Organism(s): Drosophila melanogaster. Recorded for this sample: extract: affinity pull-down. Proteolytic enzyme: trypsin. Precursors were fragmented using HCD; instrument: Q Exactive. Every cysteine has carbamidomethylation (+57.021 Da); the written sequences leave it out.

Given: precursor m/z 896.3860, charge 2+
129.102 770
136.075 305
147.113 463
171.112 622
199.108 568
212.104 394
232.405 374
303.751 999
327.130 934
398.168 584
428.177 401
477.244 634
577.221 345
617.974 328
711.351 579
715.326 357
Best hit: TPNDACSTAYSFCGLK, probability 0.90
PTMs: only the fixed ones
Elemental formula: C75H114N20O27S2
Monoisotopic mass: 1790.7604 Da
Mass error: -1.6 ppm
Intensity explained: 72%
Backbone bonds with an ion: 5 of 15
Observed mass: 1790.757 Da
Residues the ladder does not order: T1-P2, N3-D4, A5-Y10, S11-F12, C13-L15
Peak labels: 129.102 y(1)-H2O | 136.075 Y immonium | 147.113 y(1) | 171.112 a(2) | 199.108 b(2) | 212.104 PN internal | 327.130 PND internal | 398.168 YSF internal | 428.177 b(4) | 477.244 y(4) | 711.351 y(6)